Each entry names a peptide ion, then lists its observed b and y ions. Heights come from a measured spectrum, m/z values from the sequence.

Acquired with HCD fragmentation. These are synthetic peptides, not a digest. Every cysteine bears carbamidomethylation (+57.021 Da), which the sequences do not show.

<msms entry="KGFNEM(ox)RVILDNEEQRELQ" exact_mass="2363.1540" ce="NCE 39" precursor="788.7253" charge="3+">
<MZ>147.076 186.124 260.160 333.192 440.211 545.304 660.342 673.363 802.405 821.431 931.448 1045.491 1160.518 1273.602</MZ>
<i>100 12 12 10 20 14 5 25 21 7 12 41 18 15</i>
<ann>"y1" "b2" "y2" "b3" "b7(2+)" "y4" "b11(2+)" "y5" "y6" "y13(2+)" "y7" "y8" "y9" "y10"</ann>
</msms>

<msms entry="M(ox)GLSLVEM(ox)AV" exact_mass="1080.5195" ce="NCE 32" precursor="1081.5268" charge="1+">
<MZ>205.064 318.148 336.159 405.180 465.201 518.264 617.333 746.375 893.411</MZ>
<i>60 100 50 44 22 51 29 29 19</i>
<ann>"b2" "b3" "y3" "b4" "y4" "b5" "b6" "b7" "b8"</ann>
</msms>

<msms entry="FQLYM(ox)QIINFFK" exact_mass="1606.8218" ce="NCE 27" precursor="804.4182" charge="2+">
<MZ>147.113 276.134 294.181 389.218 441.250 555.293 610.313 668.377 781.461 909.519 940.460 1053.544 1056.555 1167.587 1219.618 1314.655 1332.702</MZ>
<i>20 100 19 22 11 28 4 62 17 13 5 6 24 4 31 5 28</i>
<ann>"y1" "b2" "y2" "b3" "y3" "y4" "y9(2+)" "y5" "y6" "y7" "b7" "b8" "y8" "b9" "y9" "b10" "y10"</ann>
</msms>

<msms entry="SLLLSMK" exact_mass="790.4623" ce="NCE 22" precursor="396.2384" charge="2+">
<MZ>147.113 201.123 278.153 296.180 314.207 352.722 365.185 478.269 591.353 704.438</MZ>
<i>2 32 2 3 7 2 10 24 100 2</i>
<ann>"y1" "b2" "y2" "y5(2+)" "b3" "y6(2+)" "y3" "y4" "y5" "y6"</ann>
</msms>

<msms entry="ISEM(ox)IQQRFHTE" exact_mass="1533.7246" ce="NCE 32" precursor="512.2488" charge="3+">
<MZ>148.060 201.123 249.108 330.166 386.167 409.201 473.230 477.201 529.773 533.235 590.285 603.290 667.812 689.337 711.328 817.395 945.454 1058.538 1205.573</MZ>
<i>19 17 26 1 14 1 7 5 17 4 19 24 25 10 100 14 17 10 2</i>
<ann>"y1" "b2" "y2" "b3" "y3" "y6(2+)" "y7(2+)" "b4" "y8(2+)" "y4" "b5" "y9(2+)" "y10(2+)" "y5" "y11(2+)" "y6" "y7" "y8" "y9"</ann>
</msms>

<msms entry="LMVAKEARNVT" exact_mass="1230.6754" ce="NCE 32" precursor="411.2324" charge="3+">
<MZ>120.066 245.132 409.230 444.749 494.283 507.282 559.803 560.315 689.358 817.453 888.490 987.558</MZ>
<i>75 18 43 29 25 13 29 60 100 42 66 9</i>
<ann>"y1" "b2" "y7(2+)" "y8(2+)" "y9(2+)" "b9(2+)" "y10(2+)" "y5" "y6" "y7" "y8" "y9"</ann>
</msms>

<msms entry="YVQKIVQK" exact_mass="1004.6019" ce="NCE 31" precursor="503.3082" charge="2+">
<MZ>147.113 263.139 275.171 372.242 374.240 391.198 421.777 487.324 615.419 632.377 731.445 743.477 842.546 859.504</MZ>
<i>40 41 14 21 17 18 44 24 41 18 17 100 19 10</i>
<ann>"y1" "b2" "y2" "y6(2+)" "y3" "b3" "y7(2+)" "y4" "y5" "b5" "b6" "y6" "y7" "b7"</ann>
</msms>

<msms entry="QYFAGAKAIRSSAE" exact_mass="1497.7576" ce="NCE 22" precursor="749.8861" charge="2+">
<MZ>148.060 292.129 439.198 495.272 510.235 530.791 549.263 553.809 567.256 604.325 638.293 640.841 662.347 685.857 733.384 766.388 837.425 861.479 932.516 950.509 989.537 1060.575 1207.643</MZ>
<i>5 39 53 4 18 16 28 10 5 100 19 26 22 29 64 8 12 34 12 13 58 40 31</i>
<ann>"y1" "b2" "b3" "y10(2+)" "b4" "y11(2+)" "y5" "b10(2+)" "b5" "y12(2+)" "b6" "b12(2+)" "y6" "y13(2+)" "y7" "b7" "b8" "y8" "y9" "b9" "y10" "y11" "y12"</ann>
</msms>

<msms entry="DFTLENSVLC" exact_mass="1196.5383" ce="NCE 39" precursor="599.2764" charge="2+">
<MZ>179.048 263.103 292.133 364.150 391.201 477.234 478.233 606.277 807.352</MZ>
<i>100 10 23 12 1 2 1 3 1</i>
<ann>"y1" "b2" "y2" "b3" "y3" "b4" "y4" "b5" "b7"</ann>
</msms>

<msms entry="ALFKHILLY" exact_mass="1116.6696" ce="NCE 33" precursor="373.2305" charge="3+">
<MZ>182.081 185.128 295.165 299.179 332.197 355.721 460.292 521.333 597.351 710.435 823.519</MZ>
<i>100 19 5 8 7 6 10 2 43 70 22</i>
<ann>"y1" "b2" "y2" "b5(2+)" "b3" "b6(2+)" "b4" "y4" "b5" "b6" "b7"</ann>
</msms>

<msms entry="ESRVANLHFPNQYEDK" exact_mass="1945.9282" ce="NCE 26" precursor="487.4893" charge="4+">
<MZ>147.113 262.140 277.626 341.656 352.186 391.182 422.551 447.204 454.241 527.775 554.246 576.301 577.625 589.267 606.636 633.323 657.331 682.304 697.352 702.831 770.416 796.347 893.400 907.474 1054.543</MZ>
<i>24 59 11 3 2 83 7 2 73 49 100 14 2 2 6 88 6 13 32 2 9 2 5 7 11</i>
<ann>"y1" "y2" "y4(2+)" "y5(2+)" "b9(3+)" "y3" "b11(3+)" "y7(2+)" "b8(2+)" "b9(2+)" "y4" "b10(2+)" "y14(3+)" "y9(2+)" "y15(3+)" "b11(2+)" "b6" "y5" "b12(2+)" "y11(2+)" "b7" "y6" "y7" "b8" "b9"</ann>
</msms>

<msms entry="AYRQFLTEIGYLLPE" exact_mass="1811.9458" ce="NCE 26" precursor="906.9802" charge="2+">
<MZ>148.060 245.113 358.197 391.209 471.281 505.259 519.267 561.801 590.311 634.345 666.336 671.843 691.366 728.385 779.420 784.927 804.450 833.454 880.468 933.493 1009.510 1034.540 1122.594 1179.616 1342.679 1455.763 1568.847</MZ>
<i>1 100 11 1 1 1 1 2 11 1 1 25 1 17 3 4 1 1 2 1 3 1 5 5 7 9 35</i>
<ann>"y1" "y2" "y3" "b3" "y4" "b8(2+)" "b4" "b9(2+)" "b10(2+)" "y5" "b5" "b11(2+)" "y6" "b12(2+)" "b6" "b13(2+)" "y7" "b14(2+)" "b7" "y8" "b8" "y9" "b9" "b10" "b11" "b12" "b13"</ann>
</msms>

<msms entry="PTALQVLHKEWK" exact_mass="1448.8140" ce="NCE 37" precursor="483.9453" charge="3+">
<MZ>147.113 199.108 270.145 333.192 364.198 383.229 420.740 430.753 462.235 470.274 494.801 511.287 534.303 559.322 590.330 590.846 610.356 626.364 676.888 727.389 840.473 860.499 939.541 1067.600 1180.684</MZ>
<i>59 46 47 100 21 34 7 1 51 7 2 42 11 3 84 23 19 18 16 88 70 2 51 20 9</i>
<ann>"y1" "b2" "b3" "y2" "y5(2+)" "b4" "y6(2+)" "b8(2+)" "y3" "y7(2+)" "b9(2+)" "b5" "y8(2+)" "b10(2+)" "y4" "y9(2+)" "b6" "y10(2+)" "y11(2+)" "y5" "y6" "b8" "y7" "y8" "y9"</ann>
</msms>

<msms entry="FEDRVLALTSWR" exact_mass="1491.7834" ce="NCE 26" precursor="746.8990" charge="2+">
<MZ>175.119 361.198 448.230 548.246 549.278 551.330 608.844 662.362 733.399 760.399 846.483 944.520 945.552 1132.600 1318.679</MZ>
<i>10 2 2 4 7 54 100 2 6 3 6 3 12 3 6</i>
<ann>"y1" "y2" "y3" "b4" "y4" "y9(2+)" "y10(2+)" "y5" "y6" "b6" "y7" "b8" "y8" "b10" "b11"</ann>
</msms>